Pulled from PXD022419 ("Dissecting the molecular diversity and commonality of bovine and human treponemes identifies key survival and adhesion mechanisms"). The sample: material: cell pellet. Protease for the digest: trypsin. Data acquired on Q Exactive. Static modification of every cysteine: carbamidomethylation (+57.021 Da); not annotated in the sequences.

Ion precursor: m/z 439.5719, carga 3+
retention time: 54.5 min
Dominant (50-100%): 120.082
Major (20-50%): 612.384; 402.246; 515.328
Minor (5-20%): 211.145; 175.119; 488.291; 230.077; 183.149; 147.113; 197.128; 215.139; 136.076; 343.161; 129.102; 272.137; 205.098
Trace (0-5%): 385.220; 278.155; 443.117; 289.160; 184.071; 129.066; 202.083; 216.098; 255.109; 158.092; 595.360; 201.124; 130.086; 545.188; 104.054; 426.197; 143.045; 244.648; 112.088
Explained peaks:
  175.119 y1 +R
  289.160 y2 +N
  402.246 y3 +I
  515.328 y4 +I
  612.384 y5 +P
  230.077 b2 +ND
  343.161 b3 +I
  158.092 y1-17
  272.137 y2-17
  385.220 y3-17
  595.360 y5-17
  426.197 b4-18
  202.083 a2
  183.149 int. PI-28
  197.128 int. IT-18
  211.145 int. PI
  215.139 int. IT
  216.098 int. TN
  112.088 Imm-R-17
  120.082 Imm-F
Peptide call: NDITNFPIINR
Confidence: 0.99
Alternative assignments: none in contention
PTMs: none
Formula: C58H93N17O18
Share of listed intensity explained: 80%
Backbone bonds with an ion: 7 of 10
Measured neutral mass: 1315.694 Da
Stretches of unproven order: N1-D2, T4-F6